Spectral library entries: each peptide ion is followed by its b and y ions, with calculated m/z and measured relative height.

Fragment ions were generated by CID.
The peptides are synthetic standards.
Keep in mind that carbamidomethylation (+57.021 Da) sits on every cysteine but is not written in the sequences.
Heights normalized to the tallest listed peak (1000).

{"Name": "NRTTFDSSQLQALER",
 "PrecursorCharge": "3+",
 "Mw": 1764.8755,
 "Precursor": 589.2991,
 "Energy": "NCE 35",
 "peaks": [[175.119,80,"y1"],[186.603,20,"b3 2+"],[271.151,30,"b2"],[304.162,440,"y2"],[308.674,100,"y5 2+"],[310.661,10,"b5 2+"],[365.216,180,"y6 2+"],[368.175,20,"b6 2+"],[411.691,80,"b7 2+"],[417.246,450,"y3"],[429.246,100,"y7 2+"],[455.207,140,"b8 2+"],[473.247,110,"b4"],[488.283,740,"y4"],[516.278,90,"y9 2+"],[519.236,470,"b9 2+"],[573.791,100,"y10 2+"],[575.778,860,"b10 2+"],[616.341,1000,"y5"],[620.315,80,"b5"],[639.807,840,"b11 2+"],[647.325,30,"y11 2+"],[675.326,700,"b12 2+"],[697.849,20,"y12 2+"],[729.425,610,"y6"],[731.868,730,"b13 2+"],[735.342,130,"b6"],[748.373,20,"y13 2+"],[796.389,540,"b14 2+"],[822.374,90,"b7"],[857.484,150,"y7"],[909.406,80,"b8"],[944.516,40,"y8"],[1031.548,40,"y9"],[1037.465,170,"b9"],[1150.549,70,"b10"]]}

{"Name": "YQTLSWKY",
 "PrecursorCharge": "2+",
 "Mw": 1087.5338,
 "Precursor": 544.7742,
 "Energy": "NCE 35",
 "peaks": [[182.081,250,"y1"],[292.129,560,"b2"],[310.176,170,"y2"],[348.689,10,"y5 2+"],[393.177,80,"b3"],[399.213,20,"y6 2+"],[454.237,220,"b7 2+"],[463.243,80,"y7 2+"],[496.255,100,"y3"],[506.261,70,"b4"],[583.287,260,"y4"],[593.293,40,"b5"],[696.372,190,"y5"],[779.372,540,"b6"],[797.419,1000,"y6"],[907.467,210,"b7"],[925.478,30,"y7"]]}

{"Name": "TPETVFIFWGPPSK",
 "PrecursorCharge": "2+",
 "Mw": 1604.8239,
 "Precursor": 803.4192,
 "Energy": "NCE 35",
 "peaks": [[328.150,50,"b3"],[331.198,60,"y3"],[409.713,30,"y7 2+"],[428.250,1000,"y4"],[429.198,240,"b4"],[485.272,410,"y5"],[528.266,160,"b5"],[639.848,30,"y11 2+"],[671.351,380,"y6"],[675.335,120,"b6"],[704.369,20,"y12 2+"],[752.895,80,"y13 2+"],[788.419,190,"b7"],[818.420,620,"y7"],[931.504,350,"y8"],[935.487,110,"b8"],[1078.572,980,"y9"],[1121.567,150,"b9"],[1177.641,210,"y10"],[1178.588,780,"b10"],[1278.688,110,"y11"],[1407.731,60,"y12"],[1459.726,30,"b13"]]}

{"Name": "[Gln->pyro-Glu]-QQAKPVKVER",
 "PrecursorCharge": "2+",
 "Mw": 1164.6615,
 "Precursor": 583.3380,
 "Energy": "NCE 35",
 "peaks": [[175.119,20,"y1"],[240.098,30,"b2"],[304.162,20,"y2"],[311.135,20,"b3"],[364.227,20,"y6 2+"],[403.230,50,"y3"],[428.274,50,"y7 2+"],[439.230,20,"b4"],[463.793,30,"y8 2+"],[531.325,110,"y4"],[536.283,10,"b5"],[630.393,30,"y5"],[635.351,40,"b6"],[727.446,1000,"y6"],[763.446,20,"b7"],[855.541,20,"y7"],[862.515,20,"b8"],[926.578,10,"y8"],[991.557,50,"b9"]]}

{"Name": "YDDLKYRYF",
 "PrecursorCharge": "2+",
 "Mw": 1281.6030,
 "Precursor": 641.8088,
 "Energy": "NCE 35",
 "peaks": [[279.098,170,"b2"],[329.150,70,"y2"],[388.708,130,"y5 2+"],[394.124,860,"b3"],[445.250,440,"y6 2+"],[477.738,220,"b7 2+"],[485.251,300,"y3"],[502.764,780,"y7 2+"],[507.209,120,"b4"],[559.269,350,"b8 2+"],[560.277,310,"y8 2+"],[648.314,1000,"y4"],[776.409,790,"y5"],[798.367,90,"b6"],[889.493,370,"y6"],[954.468,110,"b7"],[1004.520,140,"y7"],[1117.531,10,"b8"],[1119.547,30,"y8"]]}

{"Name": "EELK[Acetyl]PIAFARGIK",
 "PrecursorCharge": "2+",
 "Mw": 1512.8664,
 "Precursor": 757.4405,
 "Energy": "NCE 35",
 "peaks": [[259.092,20,"b2"],[372.177,20,"b3"],[473.319,20,"y4"],[486.803,50,"y9 2+"],[542.282,60,"b4"],[544.357,50,"y5"],[571.856,70,"y10 2+"],[628.398,200,"y11 2+"],[684.388,20,"b12 2+"],[691.425,80,"y6"],[692.919,70,"y12 2+"],[762.462,60,"y7"],[823.456,10,"b7"],[875.546,20,"y8"],[972.599,1000,"y9"],[1142.704,40,"y10"],[1197.663,10,"b10"],[1255.788,20,"y11"],[1367.768,40,"b12"]]}

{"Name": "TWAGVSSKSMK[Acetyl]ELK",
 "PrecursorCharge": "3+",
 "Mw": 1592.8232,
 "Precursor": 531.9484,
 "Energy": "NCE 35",
 "peaks": [[260.197,80,"y2"],[288.134,130,"b2"],[359.171,20,"b3"],[515.261,20,"b5"],[540.292,20,"y9 2+"],[589.826,20,"y10 2+"],[618.337,150,"y11 2+"],[653.855,1000,"y12 2+"],[746.895,40,"y13 2+"],[777.417,10,"y6"]]}

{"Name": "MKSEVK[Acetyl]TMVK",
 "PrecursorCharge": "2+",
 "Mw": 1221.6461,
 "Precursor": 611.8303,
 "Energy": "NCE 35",
 "peaks": [[246.181,20,"y2"],[260.143,130,"b2"],[347.175,30,"b3"],[373.199,20,"b6 2+"],[377.222,30,"y3"],[476.217,30,"b4"],[478.269,80,"y4"],[538.778,10,"b9 2+"],[546.310,140,"y9 2+"],[575.286,60,"b5"],[648.375,150,"y5"],[745.391,50,"b6"],[747.443,130,"y6"],[846.439,30,"b7"],[876.486,140,"y7"],[963.518,1000,"y8"],[977.479,50,"b8"],[1076.548,120,"b9"],[1091.613,40,"y9"]]}

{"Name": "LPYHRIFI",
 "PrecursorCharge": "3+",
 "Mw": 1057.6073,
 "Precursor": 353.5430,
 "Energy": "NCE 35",
 "peaks": [[132.102,20,"y1"],[274.681,50,"y4 2+"],[279.170,20,"y2"],[334.187,20,"b5 2+"],[390.729,20,"b6 2+"],[424.742,50,"y6 2+"],[464.264,130,"b7 2+"],[473.269,1000,"y7 2+"]]}